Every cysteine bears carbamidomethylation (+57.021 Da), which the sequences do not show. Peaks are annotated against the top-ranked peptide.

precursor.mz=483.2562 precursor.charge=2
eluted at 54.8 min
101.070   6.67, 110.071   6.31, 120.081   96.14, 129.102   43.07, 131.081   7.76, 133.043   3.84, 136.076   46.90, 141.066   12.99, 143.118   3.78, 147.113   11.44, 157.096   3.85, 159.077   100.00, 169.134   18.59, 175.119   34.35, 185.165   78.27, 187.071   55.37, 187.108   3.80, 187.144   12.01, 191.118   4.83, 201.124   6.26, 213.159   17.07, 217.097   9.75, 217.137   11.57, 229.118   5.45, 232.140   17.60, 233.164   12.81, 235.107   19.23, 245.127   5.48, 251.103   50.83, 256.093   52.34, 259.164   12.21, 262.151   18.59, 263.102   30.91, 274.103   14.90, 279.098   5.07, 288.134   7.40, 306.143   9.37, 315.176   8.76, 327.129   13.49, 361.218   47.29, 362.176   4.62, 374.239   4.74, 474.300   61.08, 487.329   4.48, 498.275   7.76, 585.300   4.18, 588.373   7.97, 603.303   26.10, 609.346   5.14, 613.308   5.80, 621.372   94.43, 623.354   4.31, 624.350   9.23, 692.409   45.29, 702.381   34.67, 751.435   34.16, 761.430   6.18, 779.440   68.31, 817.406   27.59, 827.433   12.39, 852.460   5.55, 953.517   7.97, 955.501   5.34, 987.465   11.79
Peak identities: 159.077 a2+, 120.081 imm. F, 621.372 y5+, 185.165 internal IV-CO, 779.440 y7+, 474.300 y4+, 187.071 b2+, 256.093 b3-H2O+, 361.218 y3+, 692.409 y6+, 175.119 y1+, 262.151 y2+, 213.159 internal IV, 274.103 b3+, 327.129 b4-H2O+, 306.143 internal SAF, 288.134 internal SAF-H2O, 761.430 y7-H2O+, 245.127 y2-NH3+, 187.108 internal VS
Putative IDs:
- DASAFIVSR (confidence 0.99)
Modified residues: none
Monoisotopic mass: 964.4978 Da
Cleavages seen: 7 of 8
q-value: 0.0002
Source protein: Glutactin (Glt, P33438)
Residues: 382-390
Neutral mass: 964.498 Da
Stretches of unproven order: D1-A2
Probable second peptide in the scan: IMTICTIDVHSR [z=3] - 498.275 y4+, 613.308 y5+, 827.433 y7+, 987.465 y8+

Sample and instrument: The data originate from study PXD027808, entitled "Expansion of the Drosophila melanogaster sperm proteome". Organism(s): Drosophila melanogaster. Conditions of this sample: strain: w1118; material: sperm from seminal vesicles; time: 7 days old; medium: cornmeal medium. The peptides result from digestion with trypsin. Instrument | Q Exactive.